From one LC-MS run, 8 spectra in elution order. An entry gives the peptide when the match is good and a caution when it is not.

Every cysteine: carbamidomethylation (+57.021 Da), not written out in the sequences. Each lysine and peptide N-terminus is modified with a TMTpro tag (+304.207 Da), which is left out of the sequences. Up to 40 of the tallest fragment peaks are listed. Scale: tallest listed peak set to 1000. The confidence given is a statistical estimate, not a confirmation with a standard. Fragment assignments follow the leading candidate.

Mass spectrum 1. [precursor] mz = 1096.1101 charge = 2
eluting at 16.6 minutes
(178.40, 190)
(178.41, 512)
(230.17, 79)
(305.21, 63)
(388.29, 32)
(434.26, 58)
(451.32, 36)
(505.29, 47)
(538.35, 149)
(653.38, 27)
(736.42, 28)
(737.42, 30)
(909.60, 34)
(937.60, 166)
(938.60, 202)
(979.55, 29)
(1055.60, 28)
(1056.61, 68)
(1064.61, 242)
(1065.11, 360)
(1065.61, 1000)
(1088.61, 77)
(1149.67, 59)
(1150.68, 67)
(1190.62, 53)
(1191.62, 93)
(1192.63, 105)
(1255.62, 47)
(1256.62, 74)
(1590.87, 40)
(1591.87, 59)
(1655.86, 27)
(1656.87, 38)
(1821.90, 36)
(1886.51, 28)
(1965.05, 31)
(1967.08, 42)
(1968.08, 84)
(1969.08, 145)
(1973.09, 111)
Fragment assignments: y1 +K 451.32, y2 +S 538.35, y3 +D 653.38, b1 +E 434.26, b2 +A 505.29, b3 +K 937.60, b5 +PD 1149.67, y4-CH4SO 736.42, y8-CH4SO 1190.62, a3 909.60, intact tag 305.21, b5 iso1 1150.68
Leading candidate: EAKPDELM(+15.99)DSK
Confidence: 90%

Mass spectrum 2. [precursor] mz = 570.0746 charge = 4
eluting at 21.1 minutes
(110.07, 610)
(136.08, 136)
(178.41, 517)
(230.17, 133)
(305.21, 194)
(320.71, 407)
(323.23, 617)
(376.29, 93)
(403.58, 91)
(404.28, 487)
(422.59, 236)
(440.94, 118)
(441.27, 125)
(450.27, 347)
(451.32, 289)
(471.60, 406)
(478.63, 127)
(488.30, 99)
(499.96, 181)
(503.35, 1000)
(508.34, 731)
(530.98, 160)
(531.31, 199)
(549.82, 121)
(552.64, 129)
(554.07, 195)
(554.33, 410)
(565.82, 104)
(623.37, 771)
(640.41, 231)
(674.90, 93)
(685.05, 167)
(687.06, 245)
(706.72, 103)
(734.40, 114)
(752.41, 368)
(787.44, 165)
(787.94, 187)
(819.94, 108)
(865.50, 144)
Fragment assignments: none
Leading candidate: no reliable match

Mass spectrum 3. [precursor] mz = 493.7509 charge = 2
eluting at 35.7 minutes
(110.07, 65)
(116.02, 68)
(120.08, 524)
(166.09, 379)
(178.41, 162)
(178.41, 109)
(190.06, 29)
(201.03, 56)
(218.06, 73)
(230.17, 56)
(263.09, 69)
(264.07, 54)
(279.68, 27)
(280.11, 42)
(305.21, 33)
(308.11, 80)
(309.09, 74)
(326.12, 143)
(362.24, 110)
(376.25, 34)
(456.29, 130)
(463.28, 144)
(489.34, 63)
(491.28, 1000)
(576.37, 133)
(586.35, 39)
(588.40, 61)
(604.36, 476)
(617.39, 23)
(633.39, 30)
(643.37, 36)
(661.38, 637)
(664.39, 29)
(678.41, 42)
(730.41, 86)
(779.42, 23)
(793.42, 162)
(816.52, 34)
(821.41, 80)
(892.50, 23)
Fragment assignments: none
Leading candidate: unknown

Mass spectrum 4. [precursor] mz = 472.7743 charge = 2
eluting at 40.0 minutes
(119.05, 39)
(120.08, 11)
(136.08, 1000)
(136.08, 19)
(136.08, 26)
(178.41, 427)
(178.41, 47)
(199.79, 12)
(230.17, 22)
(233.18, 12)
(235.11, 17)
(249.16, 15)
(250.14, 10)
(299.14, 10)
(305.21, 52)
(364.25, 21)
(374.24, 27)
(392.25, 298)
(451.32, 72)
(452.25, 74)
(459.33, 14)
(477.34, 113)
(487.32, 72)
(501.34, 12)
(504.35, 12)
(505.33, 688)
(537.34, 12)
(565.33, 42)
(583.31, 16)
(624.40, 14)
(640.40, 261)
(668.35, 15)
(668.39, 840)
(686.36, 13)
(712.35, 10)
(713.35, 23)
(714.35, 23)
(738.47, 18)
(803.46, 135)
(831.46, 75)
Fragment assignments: none
Leading candidate: no reliable match

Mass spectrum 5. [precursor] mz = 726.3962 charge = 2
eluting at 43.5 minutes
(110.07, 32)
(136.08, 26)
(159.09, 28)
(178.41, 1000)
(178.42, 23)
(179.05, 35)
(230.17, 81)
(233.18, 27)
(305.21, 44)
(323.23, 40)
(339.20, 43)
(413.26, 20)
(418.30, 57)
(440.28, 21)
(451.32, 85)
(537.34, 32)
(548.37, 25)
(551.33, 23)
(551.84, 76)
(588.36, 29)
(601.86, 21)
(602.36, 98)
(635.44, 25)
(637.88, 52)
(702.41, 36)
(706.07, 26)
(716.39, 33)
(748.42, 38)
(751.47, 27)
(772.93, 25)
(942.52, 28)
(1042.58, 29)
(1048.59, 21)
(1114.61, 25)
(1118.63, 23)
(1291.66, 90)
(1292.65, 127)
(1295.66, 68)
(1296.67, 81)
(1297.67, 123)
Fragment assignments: none
Leading candidate: no confident match

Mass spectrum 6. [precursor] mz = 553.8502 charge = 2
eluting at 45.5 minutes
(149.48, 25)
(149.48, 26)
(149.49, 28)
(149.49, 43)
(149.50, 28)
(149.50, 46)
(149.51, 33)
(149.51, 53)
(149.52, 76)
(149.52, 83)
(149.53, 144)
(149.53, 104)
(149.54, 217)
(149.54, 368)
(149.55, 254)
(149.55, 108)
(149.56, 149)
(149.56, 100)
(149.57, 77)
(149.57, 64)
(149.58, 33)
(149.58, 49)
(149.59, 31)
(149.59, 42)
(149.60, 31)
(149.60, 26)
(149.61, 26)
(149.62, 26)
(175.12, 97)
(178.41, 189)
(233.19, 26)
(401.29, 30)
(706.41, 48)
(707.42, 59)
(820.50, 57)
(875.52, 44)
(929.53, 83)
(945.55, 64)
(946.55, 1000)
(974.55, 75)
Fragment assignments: none
Leading candidate: no confident match

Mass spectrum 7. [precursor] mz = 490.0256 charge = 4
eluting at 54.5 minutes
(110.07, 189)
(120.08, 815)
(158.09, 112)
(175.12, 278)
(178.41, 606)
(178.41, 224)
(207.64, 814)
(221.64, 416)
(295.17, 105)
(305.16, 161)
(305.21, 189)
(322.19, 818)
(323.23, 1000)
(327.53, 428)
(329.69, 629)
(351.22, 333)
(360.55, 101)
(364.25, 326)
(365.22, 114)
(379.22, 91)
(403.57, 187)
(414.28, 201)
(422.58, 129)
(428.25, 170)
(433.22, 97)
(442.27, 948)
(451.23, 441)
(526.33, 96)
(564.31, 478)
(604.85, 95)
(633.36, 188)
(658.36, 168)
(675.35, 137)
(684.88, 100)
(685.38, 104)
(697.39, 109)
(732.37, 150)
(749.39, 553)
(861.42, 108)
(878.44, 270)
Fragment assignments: none
Leading candidate: no reliable match

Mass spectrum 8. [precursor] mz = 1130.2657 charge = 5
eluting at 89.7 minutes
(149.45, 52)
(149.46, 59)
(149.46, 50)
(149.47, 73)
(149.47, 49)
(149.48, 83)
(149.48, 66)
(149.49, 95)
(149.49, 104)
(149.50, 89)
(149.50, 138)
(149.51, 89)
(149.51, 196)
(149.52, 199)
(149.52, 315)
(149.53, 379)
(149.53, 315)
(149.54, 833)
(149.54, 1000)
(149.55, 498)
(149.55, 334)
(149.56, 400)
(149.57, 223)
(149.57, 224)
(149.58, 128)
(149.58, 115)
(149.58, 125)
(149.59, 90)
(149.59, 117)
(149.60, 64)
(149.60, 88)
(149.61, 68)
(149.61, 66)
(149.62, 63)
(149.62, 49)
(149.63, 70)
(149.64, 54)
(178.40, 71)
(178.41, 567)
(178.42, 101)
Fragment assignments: none
Leading candidate: no peptide assigned

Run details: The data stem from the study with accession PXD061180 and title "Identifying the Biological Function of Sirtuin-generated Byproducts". Sample species: Homo sapiens. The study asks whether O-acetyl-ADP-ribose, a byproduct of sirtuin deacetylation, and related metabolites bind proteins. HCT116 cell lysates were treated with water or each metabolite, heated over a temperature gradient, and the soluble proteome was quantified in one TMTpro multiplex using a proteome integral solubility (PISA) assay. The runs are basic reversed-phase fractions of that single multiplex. Recorded for this sample: strain: HCT116; material: cell lysate; extract: soluble fraction after 48-58 °C heat gradient; multiplexed treatments: water control, O-acetyl-ADP-ribose, ADP-ribose, nicotinamide, NAD, AMP (1 mM each). The proteins underwent trypsin digestion. Spectra were recorded on Orbitrap Fusion Lumos using HCD fragmentation.